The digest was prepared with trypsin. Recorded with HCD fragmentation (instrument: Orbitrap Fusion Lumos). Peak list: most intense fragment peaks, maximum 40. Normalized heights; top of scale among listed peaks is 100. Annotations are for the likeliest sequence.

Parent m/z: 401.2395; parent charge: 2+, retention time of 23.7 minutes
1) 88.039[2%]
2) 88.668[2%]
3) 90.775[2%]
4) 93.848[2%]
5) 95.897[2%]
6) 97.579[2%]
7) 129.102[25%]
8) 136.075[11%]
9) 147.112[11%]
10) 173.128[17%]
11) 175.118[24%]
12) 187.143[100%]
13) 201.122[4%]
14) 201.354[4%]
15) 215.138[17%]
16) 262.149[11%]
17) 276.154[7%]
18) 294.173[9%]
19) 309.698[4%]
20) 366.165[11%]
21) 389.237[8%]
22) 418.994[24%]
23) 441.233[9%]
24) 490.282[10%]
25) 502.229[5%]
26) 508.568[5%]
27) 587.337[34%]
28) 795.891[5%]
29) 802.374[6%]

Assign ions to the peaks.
{"147.11": "y1", "389.24": "y3", "490.28": "y4", "587.34": "y5", "294.17": "y5++", "215.14": "b2", "129.10": "y1-H2O", "187.14": "a2", "441.23": "internal-LPTE"}

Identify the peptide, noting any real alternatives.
{"TLPTELK": "fairly confident, 85%"}